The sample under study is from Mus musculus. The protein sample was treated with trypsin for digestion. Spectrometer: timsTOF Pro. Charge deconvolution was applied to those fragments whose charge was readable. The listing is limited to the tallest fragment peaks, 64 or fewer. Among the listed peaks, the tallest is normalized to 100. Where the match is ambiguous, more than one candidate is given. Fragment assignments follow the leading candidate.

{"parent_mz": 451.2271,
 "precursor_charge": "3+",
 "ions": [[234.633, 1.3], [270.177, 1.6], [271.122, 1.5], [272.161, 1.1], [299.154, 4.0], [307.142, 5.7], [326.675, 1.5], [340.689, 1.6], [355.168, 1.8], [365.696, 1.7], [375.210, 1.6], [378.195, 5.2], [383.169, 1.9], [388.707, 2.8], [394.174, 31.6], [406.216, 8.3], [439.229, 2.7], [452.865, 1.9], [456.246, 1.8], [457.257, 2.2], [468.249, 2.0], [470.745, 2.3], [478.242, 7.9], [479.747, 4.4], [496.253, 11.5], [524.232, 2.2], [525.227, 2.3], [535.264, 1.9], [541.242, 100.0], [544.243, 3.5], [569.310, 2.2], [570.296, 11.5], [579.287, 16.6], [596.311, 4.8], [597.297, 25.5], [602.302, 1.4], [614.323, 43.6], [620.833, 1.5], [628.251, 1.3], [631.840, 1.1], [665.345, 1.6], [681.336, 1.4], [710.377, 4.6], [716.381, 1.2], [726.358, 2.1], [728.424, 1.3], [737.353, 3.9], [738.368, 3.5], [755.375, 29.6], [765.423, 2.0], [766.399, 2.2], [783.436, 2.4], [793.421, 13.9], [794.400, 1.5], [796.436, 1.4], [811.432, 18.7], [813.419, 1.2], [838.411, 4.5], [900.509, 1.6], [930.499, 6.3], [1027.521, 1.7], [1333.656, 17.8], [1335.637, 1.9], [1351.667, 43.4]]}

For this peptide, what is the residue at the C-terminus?
Lysine, symbol K.

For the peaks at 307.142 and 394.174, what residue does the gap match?
Difference 87.032, in line with serine (S) (residue mass 87.032).

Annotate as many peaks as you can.
| m/z | ion |
|---|---|
| 307.142 | y2 |
| 394.174 | y3 |
| 541.242 | y4 |
| 271.122 | y4 2+ |
| 755.375 | y5 |
| 378.195 | y5 2+ |
| 383.169 | b4 |
| 496.253 | b5 |
| 597.297 | b6 |
| 299.154 | b6 2+ |
| 811.432 | b7 |
| 406.216 | b7 2+ |
| 479.747 | b8 2+ |
| 737.353 | y5-H2O |
| 838.411 | y6-H2O |
| 478.242 | b5-H2O |
| 579.287 | b6-H2O |
| 793.421 | b7-H2O |
| 794.400 | b7-NH3 |
| 470.745 | b8-H2O 2+ |
| 1027.521 | b9-H2O |
| 783.436 | a7 |
| 1351.667 | p |
| 439.229 | int(THSL) |

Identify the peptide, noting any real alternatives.
GTHSLTK[+86.0368]FSC[+57.0215]K
Conf.: 90%